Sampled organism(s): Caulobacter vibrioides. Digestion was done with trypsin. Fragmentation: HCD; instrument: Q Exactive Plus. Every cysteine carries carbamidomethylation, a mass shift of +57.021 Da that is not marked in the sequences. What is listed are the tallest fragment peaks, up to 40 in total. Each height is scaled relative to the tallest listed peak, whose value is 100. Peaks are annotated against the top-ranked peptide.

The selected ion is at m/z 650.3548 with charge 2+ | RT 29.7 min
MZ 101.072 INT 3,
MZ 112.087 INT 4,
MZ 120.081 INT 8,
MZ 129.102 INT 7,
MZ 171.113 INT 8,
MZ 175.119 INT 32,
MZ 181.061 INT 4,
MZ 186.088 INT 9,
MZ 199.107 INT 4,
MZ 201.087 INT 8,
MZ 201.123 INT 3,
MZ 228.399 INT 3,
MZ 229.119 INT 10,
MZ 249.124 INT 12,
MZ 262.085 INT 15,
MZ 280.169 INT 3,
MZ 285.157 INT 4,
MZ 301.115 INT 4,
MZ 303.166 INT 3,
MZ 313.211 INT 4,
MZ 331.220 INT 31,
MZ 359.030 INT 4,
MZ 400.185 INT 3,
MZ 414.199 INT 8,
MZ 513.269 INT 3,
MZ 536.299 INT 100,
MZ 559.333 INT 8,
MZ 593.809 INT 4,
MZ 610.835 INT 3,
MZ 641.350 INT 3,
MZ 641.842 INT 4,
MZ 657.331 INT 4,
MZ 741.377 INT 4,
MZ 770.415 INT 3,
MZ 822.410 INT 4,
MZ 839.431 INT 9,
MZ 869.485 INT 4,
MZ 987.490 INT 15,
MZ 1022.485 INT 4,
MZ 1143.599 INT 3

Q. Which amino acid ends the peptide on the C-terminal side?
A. Arginine (R).

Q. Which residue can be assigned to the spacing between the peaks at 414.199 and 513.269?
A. The distance between the peaks is 99.070, which fits the residue mass of valine (V), 99.068.

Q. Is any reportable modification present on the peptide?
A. No reportable modification.

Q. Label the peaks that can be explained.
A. 101.072 is Q immonium | 112.087 is R-NH3 immonium | 175.119 is y1 | 186.088 is GQ internal | 201.123 is a2 | 229.119 is b2 | 285.157 is GQV internal | 301.115 is DGQ internal | 313.211 is y2-H2O | 331.220 is y2 | 400.185 is DGQV internal | 414.199 is b4 | 513.269 is b5 | 536.299 is y9(2+) | 559.333 is y4 | 593.809 is y10(2+) | 641.350 is parent-H2O(2+) | 641.842 is parent-NH3(2+) | 657.331 is y5-NH3 | 741.377 is b7 | 770.415 is y6-NH3 | 869.485 is y7-NH3

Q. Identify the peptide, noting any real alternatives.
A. LDGQVLDLDRR (99%)

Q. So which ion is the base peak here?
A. At m/z 536.299 the ion is y9(2+), which denotes the last 9 residues (GQVLDLDRR), charge 2+.

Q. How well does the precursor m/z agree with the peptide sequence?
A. The m/z calculates to 650.3544, so the error is +0.6 ppm.

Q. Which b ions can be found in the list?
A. b2, b4, b5 and b7.